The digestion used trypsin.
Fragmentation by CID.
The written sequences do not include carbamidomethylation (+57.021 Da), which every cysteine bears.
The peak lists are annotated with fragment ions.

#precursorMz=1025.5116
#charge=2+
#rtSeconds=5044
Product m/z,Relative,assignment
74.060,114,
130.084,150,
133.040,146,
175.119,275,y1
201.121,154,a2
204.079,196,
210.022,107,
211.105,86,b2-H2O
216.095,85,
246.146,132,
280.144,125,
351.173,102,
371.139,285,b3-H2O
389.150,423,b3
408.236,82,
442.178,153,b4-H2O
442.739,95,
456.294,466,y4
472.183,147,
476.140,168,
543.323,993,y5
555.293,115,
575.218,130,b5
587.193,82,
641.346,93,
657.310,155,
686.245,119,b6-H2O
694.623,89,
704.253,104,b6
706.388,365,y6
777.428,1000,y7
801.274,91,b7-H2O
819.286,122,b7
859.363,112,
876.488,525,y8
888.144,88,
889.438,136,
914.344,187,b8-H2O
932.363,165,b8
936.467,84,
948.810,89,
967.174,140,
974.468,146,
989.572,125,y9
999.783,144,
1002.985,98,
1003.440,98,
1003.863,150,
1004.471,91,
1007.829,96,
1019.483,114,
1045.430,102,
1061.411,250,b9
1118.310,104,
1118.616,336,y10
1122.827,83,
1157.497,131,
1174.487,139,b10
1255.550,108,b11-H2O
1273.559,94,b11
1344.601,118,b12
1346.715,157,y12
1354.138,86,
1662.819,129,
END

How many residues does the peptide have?
The peptide is 18 residues long.

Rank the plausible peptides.
EVCADEDIEIVAYSPLAR [good]

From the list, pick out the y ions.
y1, y4, y5, y6, y7, y8, y9, y10 and y12.

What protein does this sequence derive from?
Aldehyde reductase (yafB, I3R2W9), residues 178 to 195 (shared; other genes: 1).

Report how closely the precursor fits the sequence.
The error is +17.6 ppm relative to the theoretical m/z of 1025.4935.

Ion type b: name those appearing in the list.
b3, b5, b6, b7, b8, b9, b10, b11 and b12.